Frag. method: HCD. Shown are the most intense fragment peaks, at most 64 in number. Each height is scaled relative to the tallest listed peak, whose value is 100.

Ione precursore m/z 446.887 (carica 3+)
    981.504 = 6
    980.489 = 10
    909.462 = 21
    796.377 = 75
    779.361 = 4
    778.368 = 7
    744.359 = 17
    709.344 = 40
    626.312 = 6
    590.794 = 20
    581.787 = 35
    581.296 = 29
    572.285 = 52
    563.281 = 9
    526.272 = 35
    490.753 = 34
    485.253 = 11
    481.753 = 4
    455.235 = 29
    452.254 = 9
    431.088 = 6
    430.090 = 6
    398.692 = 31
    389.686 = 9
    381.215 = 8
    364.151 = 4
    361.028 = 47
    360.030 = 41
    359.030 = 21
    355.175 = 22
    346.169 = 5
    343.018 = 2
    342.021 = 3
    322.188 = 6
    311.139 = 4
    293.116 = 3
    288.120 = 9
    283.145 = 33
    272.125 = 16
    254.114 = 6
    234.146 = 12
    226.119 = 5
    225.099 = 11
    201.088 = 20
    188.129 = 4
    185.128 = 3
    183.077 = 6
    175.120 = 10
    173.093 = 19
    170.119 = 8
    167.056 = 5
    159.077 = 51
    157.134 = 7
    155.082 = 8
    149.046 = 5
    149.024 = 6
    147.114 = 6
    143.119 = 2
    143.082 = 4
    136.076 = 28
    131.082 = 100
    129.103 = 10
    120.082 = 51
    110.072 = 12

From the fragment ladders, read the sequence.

The precursor at m/z 446.887, charge 3+, has a neutral mass of 1337.639 Da.

y series read C-terminus first; origin at water plus a proton (19.018):
y1 175.120: +156.102 = R
y2 322.188: +147.068 = F
y3 485.253: +163.065 = Y
y4 572.285: +87.032 = S
y5 709.344: +137.059 = H
y6 796.377: +87.033 = S
y7 909.462: +113.085 = L/I
Spacing between the final y ion and MH+: 429.18 = residues not identified by this step

The b series goes from the N-terminus, and its starting value is a proton (1.007):
b2 159.077: +158.070 = perhaps A + S, or G + T (order unknown)
b3 288.120: +129.043 = E

Joining the ladders at b 288.120 and y 909.462: 142.07 = tentatively A + A

Partial sequence: {158.070}E{142.07}LSHSYFR. I and L are not distinguished.

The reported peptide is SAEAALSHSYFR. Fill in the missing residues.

158.070: SA, 158.069 by calculation
142.07: AA, 142.074 by calculation
The whole peptide comes to 1337.636 Da, against 1337.639 measured.

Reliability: 0.99
Ions assigned:
a2	131.08
y6	796.38
y4	572.29
Imm-F	120.08
b2	159.08
y5	709.34
y9++	526.27
y10-H2O++	581.79
y8++	490.75
YF-CO internal	283.15
y6++	398.69
y7++	455.24
Imm-Y	136.08
y5++	355.18
y7	909.46
AE internal	201.09
y10++	590.79
AE-CO internal	173.09
AEA internal	272.13
Imm-H	110.07
y3	485.25
SH internal	225.10
y1	175.12
b3	288.12
y6-H2O++	389.69
y6-H2O	778.37
AL-CO internal	157.13
y11++	626.31
y2	322.19
AEA-H2O internal	254.11
AE-H2O internal	183.08
y5-H2O++	346.17
AA internal	143.08
y8-H2O++	481.75
YF internal	311.14
AL internal	185.13